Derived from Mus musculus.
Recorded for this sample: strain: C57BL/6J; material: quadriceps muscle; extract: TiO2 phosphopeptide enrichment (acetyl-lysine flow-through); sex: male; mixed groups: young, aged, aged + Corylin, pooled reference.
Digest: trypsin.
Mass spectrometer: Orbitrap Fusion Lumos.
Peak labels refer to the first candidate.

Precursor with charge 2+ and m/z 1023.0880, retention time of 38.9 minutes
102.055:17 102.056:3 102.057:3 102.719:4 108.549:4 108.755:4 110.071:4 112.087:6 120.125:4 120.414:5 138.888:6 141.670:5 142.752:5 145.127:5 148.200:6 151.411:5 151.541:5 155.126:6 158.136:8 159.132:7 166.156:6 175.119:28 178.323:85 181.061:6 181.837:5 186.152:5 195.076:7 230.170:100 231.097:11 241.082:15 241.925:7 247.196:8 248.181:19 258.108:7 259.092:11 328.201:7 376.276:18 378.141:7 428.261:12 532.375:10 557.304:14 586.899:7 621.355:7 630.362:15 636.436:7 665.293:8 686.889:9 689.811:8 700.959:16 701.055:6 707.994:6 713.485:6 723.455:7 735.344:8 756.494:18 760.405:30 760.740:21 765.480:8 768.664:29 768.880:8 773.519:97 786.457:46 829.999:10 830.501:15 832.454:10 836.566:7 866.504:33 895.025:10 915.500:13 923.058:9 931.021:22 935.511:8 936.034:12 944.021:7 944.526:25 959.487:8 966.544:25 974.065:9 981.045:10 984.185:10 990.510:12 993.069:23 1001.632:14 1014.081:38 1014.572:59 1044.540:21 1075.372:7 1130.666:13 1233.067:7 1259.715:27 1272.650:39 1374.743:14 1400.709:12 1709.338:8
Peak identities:
mz,ion
175.119,y1
532.375,y2
773.519,y4
1001.632,y6
1130.666,y7
1259.715,y8
630.362,y8 2+
1374.743,y9
866.504,y10 2+
931.021,y11 2+
966.544,y12 2+
786.457,b5
915.500,b6
1044.540,b7
1272.650,b9
1400.709,b10
936.034,b12 2+
756.494,y4-NH3
621.355,y8-H2O 2+
1014.081,p-H2O 2+
1014.572,p-NH3 2+
231.097,int. EE-CO
241.082,int. EE-H2O
259.092,int. EE
102.055,immonium E
112.087,immonium R-NH3
230.170,intact tag
Leading candidate: IAEK(tmt)DEEIDQLK(tmt)R
P(correct): 99%
Theoretical neutral mass: 2044.1570 Da
Mass error: +2.2 ppm
Matched intensity: 51%
Cleavages seen: 11 of 12
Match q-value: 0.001
Observed mass: 2044.161 Da
Residues the ladder does not order: I8-D9